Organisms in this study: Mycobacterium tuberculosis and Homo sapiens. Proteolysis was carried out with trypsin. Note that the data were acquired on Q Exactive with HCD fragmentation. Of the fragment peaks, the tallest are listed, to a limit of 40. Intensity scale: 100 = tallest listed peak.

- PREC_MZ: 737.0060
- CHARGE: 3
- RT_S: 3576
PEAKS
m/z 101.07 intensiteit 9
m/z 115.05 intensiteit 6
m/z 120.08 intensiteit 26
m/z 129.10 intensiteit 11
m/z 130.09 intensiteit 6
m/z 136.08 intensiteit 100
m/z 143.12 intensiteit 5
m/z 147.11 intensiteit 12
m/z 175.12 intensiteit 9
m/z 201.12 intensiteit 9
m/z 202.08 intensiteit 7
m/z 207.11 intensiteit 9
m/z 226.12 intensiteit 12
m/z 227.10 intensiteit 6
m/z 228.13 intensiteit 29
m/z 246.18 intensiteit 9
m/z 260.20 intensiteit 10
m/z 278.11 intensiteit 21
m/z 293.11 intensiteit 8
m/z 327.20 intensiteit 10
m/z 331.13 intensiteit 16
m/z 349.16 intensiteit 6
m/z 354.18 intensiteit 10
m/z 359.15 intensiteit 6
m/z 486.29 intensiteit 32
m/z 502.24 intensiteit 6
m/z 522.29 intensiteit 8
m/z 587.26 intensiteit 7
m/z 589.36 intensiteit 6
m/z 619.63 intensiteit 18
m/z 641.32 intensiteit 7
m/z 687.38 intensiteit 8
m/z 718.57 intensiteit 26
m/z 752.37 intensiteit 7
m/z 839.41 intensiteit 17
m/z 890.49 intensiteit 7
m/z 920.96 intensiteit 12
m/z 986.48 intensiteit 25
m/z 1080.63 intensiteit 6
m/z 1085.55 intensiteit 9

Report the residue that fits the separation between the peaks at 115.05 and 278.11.
Observed 163.06, residue mass 163.06, matched to tyrosine (Y).

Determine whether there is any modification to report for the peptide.
Yes: carbamylation on the N-terminus.

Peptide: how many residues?
Number of residues: 18.

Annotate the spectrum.
101.07 imm Q
115.05 b1
120.08 imm F
129.10 y1-H2O
130.09 y1-NH3
136.08 imm Y
147.11 y1
202.08 internal NS
226.12 internal PQ
228.13 internal QV
246.18 y2
278.11 b2
293.11 internal YE
354.18 internal PQQ
522.29 y4
752.37 y6
839.41 y7
986.48 y8
1085.55 y9

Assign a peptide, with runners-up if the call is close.
[+43.0058]-AYYENSPQQVFSTEFEVK (0.85); or anything else (0.15)

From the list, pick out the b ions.
b1 and b2.